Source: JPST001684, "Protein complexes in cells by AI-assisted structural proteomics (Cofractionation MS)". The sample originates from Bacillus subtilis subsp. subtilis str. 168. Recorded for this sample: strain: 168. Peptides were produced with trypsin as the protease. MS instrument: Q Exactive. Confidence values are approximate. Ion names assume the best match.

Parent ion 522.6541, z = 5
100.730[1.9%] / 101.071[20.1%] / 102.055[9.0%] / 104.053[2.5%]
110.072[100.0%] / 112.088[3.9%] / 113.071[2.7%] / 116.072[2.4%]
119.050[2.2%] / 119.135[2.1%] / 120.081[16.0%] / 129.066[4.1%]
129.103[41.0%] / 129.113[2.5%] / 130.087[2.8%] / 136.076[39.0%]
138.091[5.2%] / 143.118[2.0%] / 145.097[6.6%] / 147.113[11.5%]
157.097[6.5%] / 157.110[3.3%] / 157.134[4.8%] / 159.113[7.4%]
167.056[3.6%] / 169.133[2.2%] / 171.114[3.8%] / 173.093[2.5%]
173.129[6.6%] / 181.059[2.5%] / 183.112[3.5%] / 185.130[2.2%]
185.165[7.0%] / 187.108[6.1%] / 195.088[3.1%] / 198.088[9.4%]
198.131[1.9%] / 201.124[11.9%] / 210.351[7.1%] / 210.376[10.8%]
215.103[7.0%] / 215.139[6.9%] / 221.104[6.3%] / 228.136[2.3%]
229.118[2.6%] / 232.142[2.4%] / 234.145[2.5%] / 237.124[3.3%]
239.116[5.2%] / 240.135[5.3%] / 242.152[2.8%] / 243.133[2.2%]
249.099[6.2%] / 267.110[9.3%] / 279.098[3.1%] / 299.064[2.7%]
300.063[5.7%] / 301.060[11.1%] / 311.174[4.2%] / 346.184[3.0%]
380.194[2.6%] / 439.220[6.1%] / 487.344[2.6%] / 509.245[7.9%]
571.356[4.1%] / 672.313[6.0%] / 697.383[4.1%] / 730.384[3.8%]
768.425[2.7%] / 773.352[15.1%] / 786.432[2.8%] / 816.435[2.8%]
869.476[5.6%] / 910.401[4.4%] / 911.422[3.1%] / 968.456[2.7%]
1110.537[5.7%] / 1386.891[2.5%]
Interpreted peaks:
y_3 +GNR	346.184
y_4 +Y	509.245
y_5 +Y	672.313
y_6 +T	773.352
y_7 +H	910.401
y_9 +SL	1110.537
b_4++	240.135
y_1-H2O	157.110
a_2	185.165
internal LEH	380.194
E immonium	102.055
H immonium	110.072
R-NH3 immonium	112.088
R immonium	129.113
Y immonium	136.076
Proposed sequence: VLEHTYEHVDYISLHTYYGNR
Conf.: 90%
PTMs: none
Mass error: -0.2 ppm
Explained intensity: 38%
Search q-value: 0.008
Protein match: Intracellular exo-alpha-(1->5)-L-arabinofuranosidase 1 (abfA, P94531)
Residues: 228-248
Taxon: Bacillus subtilis
Observed mass: 2608.234 Da